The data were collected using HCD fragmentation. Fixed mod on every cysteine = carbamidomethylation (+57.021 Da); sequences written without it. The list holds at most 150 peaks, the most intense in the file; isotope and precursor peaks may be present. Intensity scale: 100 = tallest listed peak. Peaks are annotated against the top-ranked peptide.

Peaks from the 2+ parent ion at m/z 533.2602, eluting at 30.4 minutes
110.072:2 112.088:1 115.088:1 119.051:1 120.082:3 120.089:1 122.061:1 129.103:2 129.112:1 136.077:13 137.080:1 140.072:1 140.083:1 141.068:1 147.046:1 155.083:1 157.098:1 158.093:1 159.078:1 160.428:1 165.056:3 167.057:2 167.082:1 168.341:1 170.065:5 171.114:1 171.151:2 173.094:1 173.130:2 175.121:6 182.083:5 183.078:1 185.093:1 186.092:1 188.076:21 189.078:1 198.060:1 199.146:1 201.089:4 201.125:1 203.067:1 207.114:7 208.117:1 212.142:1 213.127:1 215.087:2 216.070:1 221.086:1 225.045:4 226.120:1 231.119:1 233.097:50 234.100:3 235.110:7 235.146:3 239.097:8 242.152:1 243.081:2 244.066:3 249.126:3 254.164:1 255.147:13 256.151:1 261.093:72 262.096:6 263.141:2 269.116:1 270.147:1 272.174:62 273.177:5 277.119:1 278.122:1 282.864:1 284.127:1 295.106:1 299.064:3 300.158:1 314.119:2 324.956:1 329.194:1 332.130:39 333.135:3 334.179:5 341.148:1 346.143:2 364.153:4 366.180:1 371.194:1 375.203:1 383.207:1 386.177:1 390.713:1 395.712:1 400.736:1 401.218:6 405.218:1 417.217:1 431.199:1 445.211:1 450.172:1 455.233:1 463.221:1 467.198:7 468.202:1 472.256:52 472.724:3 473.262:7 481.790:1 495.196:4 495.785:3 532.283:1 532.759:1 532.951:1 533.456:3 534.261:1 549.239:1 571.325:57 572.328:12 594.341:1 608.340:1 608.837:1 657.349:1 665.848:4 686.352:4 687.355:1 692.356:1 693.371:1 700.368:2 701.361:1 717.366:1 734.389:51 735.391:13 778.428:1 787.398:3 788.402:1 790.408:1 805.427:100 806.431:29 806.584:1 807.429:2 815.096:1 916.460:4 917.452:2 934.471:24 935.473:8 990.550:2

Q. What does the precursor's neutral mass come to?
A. The m/z less the proton mass (1.00728), all multiplied by 2, is 1064.506 Da.

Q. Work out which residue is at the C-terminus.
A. R, arginine.

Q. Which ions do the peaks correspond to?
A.
m/z 112.088: imm R-NH3
m/z 136.077: imm Y
m/z 137.080: imm Y iso1
m/z 158.093: y1-NH3
m/z 171.114: internal VA
m/z 173.094: internal EA-CO
m/z 175.121: y1
m/z 183.078: internal EA-H2O
m/z 201.089: internal EA
m/z 207.114: internal AY-CO
m/z 208.117: internal AY-CO iso1
m/z 233.097: a2
m/z 234.100: a2 iso1
m/z 235.110: internal AY
m/z 235.146: internal YV-CO
m/z 243.081: b2-H2O
m/z 254.164: y2-H2O
m/z 255.147: y2-NH3
m/z 256.151: y2-NH3 iso1
m/z 261.093: b2
m/z 262.096: b2 iso1
m/z 263.141: internal YV
m/z 272.174: y2
m/z 273.177: y2 iso1
m/z 300.158: internal VAE
m/z 314.119: b3-H2O
m/z 332.130: b3
m/z 333.135: b3 iso1
m/z 334.179: internal AYV
m/z 346.143: internal EAY-H2O
m/z 364.153: internal EAY
m/z 383.207: y3-H2O
m/z 401.218: y3
m/z 405.218: internal AYVA
m/z 455.233: y4-NH3
m/z 463.221: internal EAYV
m/z 467.198: a4
m/z 468.202: a4 iso1
m/z 472.256: y4
m/z 473.262: y4 iso1
m/z 495.196: b4
m/z 571.325: y5
m/z 572.328: y5 iso1
m/z 717.366: y6-NH3
m/z 734.389: y6
m/z 735.391: y6 iso1
m/z 805.427: y7
m/z 806.431: y7 iso1
m/z 807.429: y7 iso2
m/z 916.460: y8-H2O
m/z 934.471: y8
m/z 935.473: y8 iso1

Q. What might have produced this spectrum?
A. MEAYVAEPR [almost certain]

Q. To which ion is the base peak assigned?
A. For m/z 805.427, the assignment is y7: the last 7 residues (AYVAEPR), charge 1+.

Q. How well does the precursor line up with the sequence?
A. The theoretical value, m/z 533.2553, yields a relative error of +9.2 ppm.